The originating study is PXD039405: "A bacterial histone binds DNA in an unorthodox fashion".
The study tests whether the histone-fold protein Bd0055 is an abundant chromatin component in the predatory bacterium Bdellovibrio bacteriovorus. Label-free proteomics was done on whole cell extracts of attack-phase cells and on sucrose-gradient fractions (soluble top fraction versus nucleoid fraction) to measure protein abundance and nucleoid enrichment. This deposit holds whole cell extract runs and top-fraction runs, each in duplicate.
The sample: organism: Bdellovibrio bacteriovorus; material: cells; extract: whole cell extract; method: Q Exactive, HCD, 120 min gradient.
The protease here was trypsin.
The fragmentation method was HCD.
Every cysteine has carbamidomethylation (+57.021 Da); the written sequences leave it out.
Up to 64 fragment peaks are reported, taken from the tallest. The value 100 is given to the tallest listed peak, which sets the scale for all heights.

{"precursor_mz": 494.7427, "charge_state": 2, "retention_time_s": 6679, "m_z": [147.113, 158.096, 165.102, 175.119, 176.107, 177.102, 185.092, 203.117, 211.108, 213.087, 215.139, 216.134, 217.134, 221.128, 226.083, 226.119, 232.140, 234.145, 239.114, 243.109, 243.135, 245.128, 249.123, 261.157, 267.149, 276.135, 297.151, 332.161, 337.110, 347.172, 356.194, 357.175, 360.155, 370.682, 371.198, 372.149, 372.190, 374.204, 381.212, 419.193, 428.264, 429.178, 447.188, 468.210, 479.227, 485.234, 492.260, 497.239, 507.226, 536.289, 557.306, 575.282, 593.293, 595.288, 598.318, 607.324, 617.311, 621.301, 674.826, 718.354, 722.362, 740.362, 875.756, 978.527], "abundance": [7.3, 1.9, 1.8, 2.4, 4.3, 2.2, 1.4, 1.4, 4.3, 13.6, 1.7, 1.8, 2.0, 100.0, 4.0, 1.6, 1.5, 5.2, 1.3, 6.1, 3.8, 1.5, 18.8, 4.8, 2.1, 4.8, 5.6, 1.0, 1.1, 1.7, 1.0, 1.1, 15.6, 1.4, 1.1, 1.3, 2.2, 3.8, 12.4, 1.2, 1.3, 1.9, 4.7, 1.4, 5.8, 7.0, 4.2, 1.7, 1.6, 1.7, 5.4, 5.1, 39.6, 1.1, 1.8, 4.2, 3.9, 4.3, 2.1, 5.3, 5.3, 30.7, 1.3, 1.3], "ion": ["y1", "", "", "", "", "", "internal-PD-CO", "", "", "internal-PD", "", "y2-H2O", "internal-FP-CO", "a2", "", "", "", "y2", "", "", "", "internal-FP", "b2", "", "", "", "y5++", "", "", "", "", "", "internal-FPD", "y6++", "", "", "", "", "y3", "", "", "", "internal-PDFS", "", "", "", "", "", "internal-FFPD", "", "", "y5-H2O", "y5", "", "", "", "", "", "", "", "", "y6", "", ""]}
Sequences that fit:
1) TFFPDFSK [almost certain]
Chemical formula: C49H65N9O13; Monoisotopic mass: 987.4702 Da; Precursor error: +0.7 ppm; Bonds covered: 5 of 7; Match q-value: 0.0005; Protein match: Glutamate/gamma-aminobutyrate antiporter (gadC, P58229); Position in protein: 193-200; Neutral mass: 987.471 Da
Probably mixed in: LENQIFQAFQNK (3+), giving 243.135 is b2 | 261.157 is y2 | 357.175 is b3 | 485.234 is b4 | 598.318 is b5 | 607.324 is y5